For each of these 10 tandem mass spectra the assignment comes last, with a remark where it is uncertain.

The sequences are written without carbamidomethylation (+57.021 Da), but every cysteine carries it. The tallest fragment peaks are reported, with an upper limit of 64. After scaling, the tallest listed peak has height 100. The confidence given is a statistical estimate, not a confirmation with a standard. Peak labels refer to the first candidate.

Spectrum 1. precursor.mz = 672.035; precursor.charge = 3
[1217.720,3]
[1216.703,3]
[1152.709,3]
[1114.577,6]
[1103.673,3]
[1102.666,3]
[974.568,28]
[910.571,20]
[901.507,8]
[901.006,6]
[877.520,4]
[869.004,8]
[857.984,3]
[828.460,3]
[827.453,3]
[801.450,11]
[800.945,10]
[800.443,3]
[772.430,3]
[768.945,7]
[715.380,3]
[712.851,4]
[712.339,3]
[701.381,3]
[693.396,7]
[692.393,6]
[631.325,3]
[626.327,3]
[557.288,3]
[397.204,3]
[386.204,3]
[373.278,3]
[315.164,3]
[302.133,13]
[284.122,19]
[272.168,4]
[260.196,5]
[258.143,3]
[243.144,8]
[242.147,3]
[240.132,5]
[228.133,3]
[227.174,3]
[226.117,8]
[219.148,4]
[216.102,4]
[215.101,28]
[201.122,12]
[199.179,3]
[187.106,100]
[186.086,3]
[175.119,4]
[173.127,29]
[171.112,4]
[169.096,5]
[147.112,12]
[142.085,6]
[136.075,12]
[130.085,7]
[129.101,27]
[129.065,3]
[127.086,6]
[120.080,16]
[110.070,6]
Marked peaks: none
Peptide call: no confident match

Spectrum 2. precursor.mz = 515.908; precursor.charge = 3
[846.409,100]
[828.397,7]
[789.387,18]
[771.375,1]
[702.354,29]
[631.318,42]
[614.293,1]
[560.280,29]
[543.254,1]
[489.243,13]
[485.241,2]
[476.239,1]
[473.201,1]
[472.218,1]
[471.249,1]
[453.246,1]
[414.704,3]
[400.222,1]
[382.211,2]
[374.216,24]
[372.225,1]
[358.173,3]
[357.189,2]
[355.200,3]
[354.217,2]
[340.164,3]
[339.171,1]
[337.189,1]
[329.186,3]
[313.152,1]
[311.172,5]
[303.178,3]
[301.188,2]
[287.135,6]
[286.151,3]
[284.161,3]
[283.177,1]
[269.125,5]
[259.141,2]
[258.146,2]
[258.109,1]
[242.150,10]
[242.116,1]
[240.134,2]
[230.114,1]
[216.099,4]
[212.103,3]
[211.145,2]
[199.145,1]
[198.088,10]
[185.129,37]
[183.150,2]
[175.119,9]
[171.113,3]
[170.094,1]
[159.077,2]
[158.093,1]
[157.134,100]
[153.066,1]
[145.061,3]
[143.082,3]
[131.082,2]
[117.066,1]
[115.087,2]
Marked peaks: none
Peptide call: no reliable match

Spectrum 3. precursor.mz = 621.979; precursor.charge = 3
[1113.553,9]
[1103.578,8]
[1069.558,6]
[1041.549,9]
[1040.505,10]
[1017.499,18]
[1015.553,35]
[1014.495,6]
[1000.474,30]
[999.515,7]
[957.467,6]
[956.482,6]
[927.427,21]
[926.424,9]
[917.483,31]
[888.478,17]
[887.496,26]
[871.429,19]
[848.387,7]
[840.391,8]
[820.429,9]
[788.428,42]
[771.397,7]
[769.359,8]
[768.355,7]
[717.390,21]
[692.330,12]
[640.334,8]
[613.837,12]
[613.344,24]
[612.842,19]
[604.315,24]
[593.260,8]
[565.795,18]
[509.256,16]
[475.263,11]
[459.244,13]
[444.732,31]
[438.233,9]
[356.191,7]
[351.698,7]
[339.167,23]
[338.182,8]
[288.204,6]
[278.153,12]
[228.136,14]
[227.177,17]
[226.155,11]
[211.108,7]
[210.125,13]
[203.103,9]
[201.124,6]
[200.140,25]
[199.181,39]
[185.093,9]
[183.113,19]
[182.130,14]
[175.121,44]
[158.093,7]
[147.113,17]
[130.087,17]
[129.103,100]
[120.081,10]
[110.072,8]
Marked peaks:
ion	m/z
y1 +K	147.113
y2 +M	278.153
y5 +EGE	593.260
y6 +V	692.330
y7 +K	820.429
y8 +P	917.483
y8(2+)	459.244
y10 +SV	1103.578
b8	848.387
y1-H2O	129.103
y1-NH3	130.087
y9-NH3	999.515
Peptide call: VKGDM(+15.99)DVSVPKVEGEMK [highly likely]

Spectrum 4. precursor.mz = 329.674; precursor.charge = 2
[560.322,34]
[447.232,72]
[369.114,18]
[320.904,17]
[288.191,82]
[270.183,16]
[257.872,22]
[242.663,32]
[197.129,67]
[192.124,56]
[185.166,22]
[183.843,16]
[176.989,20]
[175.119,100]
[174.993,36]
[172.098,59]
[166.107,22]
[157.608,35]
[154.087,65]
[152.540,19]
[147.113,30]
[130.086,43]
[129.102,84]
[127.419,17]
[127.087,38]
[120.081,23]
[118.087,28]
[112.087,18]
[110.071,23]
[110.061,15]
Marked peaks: none
Peptide call: no reliable match

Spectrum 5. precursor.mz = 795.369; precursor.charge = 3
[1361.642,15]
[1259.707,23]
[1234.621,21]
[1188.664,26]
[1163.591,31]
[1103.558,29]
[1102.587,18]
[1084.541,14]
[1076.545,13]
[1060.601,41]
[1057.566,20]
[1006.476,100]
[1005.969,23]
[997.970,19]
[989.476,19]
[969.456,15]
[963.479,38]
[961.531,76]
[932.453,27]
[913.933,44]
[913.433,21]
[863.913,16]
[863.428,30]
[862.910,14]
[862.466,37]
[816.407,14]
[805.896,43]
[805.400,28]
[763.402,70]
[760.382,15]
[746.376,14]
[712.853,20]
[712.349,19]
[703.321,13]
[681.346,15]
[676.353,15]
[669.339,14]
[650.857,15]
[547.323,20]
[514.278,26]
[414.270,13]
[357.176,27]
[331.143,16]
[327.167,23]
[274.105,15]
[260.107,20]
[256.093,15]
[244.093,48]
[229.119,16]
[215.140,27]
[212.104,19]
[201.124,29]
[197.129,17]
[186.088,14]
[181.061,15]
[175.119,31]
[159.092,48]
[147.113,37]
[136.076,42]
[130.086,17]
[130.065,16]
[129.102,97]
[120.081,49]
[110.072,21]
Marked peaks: none
Peptide call: unassigned

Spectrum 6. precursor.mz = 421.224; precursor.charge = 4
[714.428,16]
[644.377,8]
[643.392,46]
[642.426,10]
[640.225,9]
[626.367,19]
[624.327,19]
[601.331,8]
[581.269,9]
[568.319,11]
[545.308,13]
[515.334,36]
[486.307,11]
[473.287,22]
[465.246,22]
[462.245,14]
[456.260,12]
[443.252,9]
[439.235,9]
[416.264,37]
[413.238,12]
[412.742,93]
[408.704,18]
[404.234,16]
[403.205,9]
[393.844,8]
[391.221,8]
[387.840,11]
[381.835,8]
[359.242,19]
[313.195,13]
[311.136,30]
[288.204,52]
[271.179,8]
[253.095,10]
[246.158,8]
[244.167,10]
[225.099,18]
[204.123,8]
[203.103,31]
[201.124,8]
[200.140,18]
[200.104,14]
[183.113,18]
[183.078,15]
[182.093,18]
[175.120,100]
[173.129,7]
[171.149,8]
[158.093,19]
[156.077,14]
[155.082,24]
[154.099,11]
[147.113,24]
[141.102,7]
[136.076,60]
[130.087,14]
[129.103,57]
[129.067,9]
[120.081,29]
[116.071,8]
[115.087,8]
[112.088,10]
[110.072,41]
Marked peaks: none
Peptide call: no peptide assigned

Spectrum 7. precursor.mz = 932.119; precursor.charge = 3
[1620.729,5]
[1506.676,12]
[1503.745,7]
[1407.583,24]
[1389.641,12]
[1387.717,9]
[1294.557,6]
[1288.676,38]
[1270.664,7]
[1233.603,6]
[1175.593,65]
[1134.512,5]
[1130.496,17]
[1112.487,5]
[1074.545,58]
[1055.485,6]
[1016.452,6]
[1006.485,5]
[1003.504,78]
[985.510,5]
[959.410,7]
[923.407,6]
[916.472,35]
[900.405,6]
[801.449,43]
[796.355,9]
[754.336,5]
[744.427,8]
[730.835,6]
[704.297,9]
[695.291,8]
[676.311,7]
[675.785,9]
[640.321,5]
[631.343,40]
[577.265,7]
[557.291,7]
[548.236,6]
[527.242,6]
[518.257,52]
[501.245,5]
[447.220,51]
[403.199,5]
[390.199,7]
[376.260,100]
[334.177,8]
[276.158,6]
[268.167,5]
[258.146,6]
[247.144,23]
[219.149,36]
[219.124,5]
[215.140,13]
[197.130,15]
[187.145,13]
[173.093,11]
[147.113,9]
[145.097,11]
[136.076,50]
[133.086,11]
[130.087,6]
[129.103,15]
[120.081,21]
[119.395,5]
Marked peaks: none
Peptide call: not identified

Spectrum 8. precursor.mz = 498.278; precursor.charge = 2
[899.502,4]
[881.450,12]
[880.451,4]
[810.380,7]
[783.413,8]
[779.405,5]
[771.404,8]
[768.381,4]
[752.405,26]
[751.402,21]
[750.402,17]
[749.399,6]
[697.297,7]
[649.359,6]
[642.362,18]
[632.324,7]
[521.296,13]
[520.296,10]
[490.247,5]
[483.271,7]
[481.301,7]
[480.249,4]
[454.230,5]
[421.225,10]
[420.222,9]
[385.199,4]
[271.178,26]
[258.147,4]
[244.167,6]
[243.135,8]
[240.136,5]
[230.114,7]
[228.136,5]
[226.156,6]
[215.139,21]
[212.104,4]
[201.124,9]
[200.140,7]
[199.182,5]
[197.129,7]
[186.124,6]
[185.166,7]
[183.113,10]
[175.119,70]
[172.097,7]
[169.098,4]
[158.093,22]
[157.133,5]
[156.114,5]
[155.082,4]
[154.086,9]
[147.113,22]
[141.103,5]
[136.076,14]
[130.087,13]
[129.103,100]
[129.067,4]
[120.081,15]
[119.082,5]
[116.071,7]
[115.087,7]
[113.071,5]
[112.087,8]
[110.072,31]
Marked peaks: none
Peptide call: no confident match

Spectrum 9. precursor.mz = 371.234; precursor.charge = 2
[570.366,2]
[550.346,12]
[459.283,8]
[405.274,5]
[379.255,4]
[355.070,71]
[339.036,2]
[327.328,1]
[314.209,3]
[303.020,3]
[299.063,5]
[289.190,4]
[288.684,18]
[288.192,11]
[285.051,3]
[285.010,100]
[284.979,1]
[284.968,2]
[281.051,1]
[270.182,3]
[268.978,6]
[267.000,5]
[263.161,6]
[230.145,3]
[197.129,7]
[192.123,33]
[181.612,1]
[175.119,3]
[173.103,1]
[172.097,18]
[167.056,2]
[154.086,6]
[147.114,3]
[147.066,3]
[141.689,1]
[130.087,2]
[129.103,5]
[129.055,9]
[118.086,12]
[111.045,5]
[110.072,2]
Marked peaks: none
Peptide call: no confident match

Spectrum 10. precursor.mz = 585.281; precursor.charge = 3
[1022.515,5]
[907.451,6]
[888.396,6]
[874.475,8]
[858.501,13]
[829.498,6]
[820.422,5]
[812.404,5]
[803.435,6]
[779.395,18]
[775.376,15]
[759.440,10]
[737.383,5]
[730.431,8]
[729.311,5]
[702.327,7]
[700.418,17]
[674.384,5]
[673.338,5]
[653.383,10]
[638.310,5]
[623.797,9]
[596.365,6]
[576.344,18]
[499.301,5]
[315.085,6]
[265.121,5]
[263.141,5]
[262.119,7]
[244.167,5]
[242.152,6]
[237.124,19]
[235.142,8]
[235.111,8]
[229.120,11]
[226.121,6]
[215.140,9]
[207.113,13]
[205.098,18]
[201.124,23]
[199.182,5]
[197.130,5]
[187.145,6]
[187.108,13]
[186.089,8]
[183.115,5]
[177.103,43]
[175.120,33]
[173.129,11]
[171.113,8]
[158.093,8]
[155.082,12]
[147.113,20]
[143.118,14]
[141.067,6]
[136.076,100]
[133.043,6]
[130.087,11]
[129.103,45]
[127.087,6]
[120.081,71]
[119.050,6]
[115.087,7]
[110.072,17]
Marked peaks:
ion	m/z
y1 +K	147.113
y10(2+)	623.797
y13(2+) +GFV	775.376
b2 +GF	205.098
b3 +G	262.119
y1-H2O	129.103
y1-NH3	130.087
a2	177.103
immonium H	110.072
immonium F	120.081
Peptide call: GFGFVSFERHEDAQK [more likely than not]

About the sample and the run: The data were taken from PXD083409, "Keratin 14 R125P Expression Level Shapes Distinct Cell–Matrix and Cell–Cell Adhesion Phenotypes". The sample was obtained from Homo sapiens. The peptides come from proteins digested with trypsin. Run on Q Exactive HF.